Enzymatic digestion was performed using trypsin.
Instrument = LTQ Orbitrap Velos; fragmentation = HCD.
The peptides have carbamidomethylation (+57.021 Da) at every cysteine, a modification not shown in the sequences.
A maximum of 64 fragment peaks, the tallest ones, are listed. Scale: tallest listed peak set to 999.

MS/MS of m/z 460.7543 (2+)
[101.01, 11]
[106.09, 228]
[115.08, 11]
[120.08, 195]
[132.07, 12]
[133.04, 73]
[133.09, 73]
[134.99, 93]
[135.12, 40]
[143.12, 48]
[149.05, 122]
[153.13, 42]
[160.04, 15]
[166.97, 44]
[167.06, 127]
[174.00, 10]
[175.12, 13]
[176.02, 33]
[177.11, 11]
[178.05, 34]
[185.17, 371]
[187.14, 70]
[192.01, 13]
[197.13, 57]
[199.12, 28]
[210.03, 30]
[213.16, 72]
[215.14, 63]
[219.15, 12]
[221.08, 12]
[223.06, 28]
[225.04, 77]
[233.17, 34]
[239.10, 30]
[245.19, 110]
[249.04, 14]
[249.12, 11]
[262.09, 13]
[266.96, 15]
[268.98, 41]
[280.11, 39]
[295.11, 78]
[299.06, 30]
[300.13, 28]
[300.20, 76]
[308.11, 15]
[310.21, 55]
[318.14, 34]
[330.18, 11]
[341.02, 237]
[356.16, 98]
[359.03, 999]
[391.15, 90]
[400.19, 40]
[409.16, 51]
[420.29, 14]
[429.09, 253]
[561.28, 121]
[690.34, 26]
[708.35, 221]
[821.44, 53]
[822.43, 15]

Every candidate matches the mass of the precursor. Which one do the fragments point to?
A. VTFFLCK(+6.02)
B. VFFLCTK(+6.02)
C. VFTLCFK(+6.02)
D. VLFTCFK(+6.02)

D, namely VLFTCFK(+6.02). b and y ion matches: 2 for A, 2 for B, 3 for C and 6 for D.

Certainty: confident, 99%
Fragment ions: 120.08: imm F, 133.04: imm C(cam), 135.12: y1-H2O, 153.13: y1, 185.17: a2, 213.16: b2, 300.20: y2, 391.15: int. FTC-H2O, 409.16: int. FTC, 561.28: y4, 690.34: y5-H2O, 708.35: y5, 821.44: y6